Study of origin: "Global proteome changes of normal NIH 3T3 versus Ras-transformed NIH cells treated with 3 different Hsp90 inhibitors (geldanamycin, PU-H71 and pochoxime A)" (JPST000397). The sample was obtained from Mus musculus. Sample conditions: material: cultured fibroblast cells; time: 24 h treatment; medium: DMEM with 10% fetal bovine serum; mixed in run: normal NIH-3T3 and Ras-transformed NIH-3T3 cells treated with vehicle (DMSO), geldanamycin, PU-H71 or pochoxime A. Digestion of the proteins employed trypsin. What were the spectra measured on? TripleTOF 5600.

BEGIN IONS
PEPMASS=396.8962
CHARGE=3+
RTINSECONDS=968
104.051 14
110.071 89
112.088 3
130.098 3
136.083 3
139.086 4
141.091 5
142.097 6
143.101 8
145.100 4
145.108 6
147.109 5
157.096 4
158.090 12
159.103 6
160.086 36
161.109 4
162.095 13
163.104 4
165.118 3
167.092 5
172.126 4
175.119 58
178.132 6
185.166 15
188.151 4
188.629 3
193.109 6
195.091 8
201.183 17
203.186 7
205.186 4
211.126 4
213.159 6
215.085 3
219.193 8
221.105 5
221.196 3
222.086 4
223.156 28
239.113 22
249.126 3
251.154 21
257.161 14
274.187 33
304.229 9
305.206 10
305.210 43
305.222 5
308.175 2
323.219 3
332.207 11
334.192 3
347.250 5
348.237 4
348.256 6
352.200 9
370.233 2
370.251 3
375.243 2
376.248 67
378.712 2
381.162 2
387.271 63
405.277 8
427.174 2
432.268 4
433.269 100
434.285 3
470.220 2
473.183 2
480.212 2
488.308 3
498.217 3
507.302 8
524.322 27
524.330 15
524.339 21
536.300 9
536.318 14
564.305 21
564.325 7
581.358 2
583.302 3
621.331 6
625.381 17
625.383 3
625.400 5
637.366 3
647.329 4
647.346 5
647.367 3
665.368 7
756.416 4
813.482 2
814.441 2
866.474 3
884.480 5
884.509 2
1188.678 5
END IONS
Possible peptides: {"[+304.2054]-AGMTHIVR": "near certain"}
Modified residues: an iTRAQ 8-plex tag on the N-terminus | Elemental formula: C44[13C]7H89N16[15N]O13S | Calculated mass: 1187.6752 Da | Explained intensity: 60% | Backbone bonds with an ion: 7 of 7 | Source protein: Large ribosomal subunit protein uL3 (Rpl3, P27659) | Protein's organism: Mus musculus | Measured neutral mass: 1187.667 Da | Order not shown by the fragments: none
Marked peaks: b2 433.269 | immonium H 110.071 | b1 376.248 | y3 387.271 | y1 175.119 | intact tag 305.210 | y2 274.187 | internal TH 239.113 | b3 564.305 | y5 625.381 | y4 524.330 | internal IV-CO 185.166 | immonium M 104.051 | y2-NH3 257.161 | a3 536.318 | y1-NH3 158.090 | internal THI 352.200 | a2 405.277 | y4-NH3 507.302 | b4 665.368 | internal IV 213.159 | a1 348.256 | b4-H2O 647.346 | precursor 1188.678 | y6 756.416 | a4 637.366 | immonium R-NH3 112.088 | y6++ 378.712 | internal GMTH 427.174